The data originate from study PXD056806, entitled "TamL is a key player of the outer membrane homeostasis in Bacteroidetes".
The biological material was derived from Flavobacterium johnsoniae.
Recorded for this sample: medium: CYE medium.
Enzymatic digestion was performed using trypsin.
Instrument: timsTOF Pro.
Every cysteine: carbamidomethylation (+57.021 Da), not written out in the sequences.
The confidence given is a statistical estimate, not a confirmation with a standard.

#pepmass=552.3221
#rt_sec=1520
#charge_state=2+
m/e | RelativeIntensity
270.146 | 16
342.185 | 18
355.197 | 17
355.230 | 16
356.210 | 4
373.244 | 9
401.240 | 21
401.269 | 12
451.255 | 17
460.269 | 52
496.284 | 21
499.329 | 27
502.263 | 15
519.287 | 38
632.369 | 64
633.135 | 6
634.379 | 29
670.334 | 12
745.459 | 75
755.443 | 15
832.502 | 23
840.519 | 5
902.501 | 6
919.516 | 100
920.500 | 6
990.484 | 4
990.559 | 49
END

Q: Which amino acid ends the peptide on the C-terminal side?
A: Residue: arginine (R).

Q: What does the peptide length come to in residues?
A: 10 residues long.

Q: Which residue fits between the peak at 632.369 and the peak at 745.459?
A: Gap 113.090: leucine or isoleucine (L/I), residue mass 113.084.

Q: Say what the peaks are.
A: y4 at 519.287; y5 at 632.369; y6 at 745.459; y7 at 832.502; y8 at 919.516; y8++ at 460.269; y9 at 990.559; y4-NH3 at 502.263; y8-NH3 at 902.501; y8-H2O++ at 451.255; int SSLL at 401.240

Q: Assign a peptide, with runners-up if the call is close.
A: LASSLLESKR
Confidence in the match: 99%

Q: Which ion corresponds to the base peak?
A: m/z 919.516 is assigned as y8, that is, the last 8 residues (SSLLESKR), charge 1+.

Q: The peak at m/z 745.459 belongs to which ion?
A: The peak at m/z 745.459 is the ion y6, which here means the last 6 residues (LLESKR), charge 1+.